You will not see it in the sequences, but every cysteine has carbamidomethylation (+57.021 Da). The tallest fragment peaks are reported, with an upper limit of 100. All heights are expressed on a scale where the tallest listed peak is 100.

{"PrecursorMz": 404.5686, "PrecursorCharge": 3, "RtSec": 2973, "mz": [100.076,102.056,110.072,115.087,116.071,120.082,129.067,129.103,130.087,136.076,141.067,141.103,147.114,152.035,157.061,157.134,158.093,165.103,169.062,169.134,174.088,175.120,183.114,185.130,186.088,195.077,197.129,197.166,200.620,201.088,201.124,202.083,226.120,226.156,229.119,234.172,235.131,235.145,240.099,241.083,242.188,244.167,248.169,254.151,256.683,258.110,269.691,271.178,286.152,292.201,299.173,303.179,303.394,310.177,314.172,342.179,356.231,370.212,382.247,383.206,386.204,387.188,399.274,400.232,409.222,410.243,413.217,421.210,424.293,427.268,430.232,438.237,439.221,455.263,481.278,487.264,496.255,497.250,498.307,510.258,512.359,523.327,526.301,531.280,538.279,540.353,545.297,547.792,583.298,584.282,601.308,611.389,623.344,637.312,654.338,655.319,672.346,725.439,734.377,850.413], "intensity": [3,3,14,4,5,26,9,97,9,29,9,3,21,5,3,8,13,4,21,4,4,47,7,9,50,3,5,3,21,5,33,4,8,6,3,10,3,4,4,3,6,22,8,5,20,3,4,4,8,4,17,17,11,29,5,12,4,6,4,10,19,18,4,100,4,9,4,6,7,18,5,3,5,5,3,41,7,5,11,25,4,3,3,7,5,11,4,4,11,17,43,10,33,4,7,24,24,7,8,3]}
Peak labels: [(175.120, "y1"), (303.179, "y2"), (400.232, "y3"), (200.620, "y3++"), (487.264, "y4"), (601.308, "y5"), (672.346, "y6"), (242.188, "b2"), (356.231, "b3"), (427.268, "b4"), (540.353, "b5"), (611.389, "b6"), (725.439, "b7"), (455.263, "b9++"), (158.093, "y1-NH3"), (286.152, "y2-NH3"), (383.206, "y3-NH3"), (235.131, "y4-H2O++"), (583.298, "y5-H2O"), (584.282, "y5-NH3"), (654.338, "y6-H2O"), (655.319, "y6-NH3"), (410.243, "b4-NH3"), (523.327, "b5-NH3"), (399.274, "a4"), (512.359, "a5"), (299.173, "int NAL"), (370.212, "int NALA"), (386.204, "int LANS")]
First choice: LKNALANSPQR (prob. 0.95)
Mods: none | Calculated mass: 1210.6782 Da | Matched intensity: 40% | Bonds covered: 9 of 10 | Source protein: ATP-dependent zinc metalloprotease YME1L (YME1L, F3YDF1) | Protein's organism: Drosophila melanogaster | Measured neutral mass: 1210.684 Da | Order taken from the database: L1-K2

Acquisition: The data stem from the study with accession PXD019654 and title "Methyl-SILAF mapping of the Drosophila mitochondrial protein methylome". The analysed material came from Drosophila melanogaster. The peptides result from digestion with trypsin. Fragmented by HCD.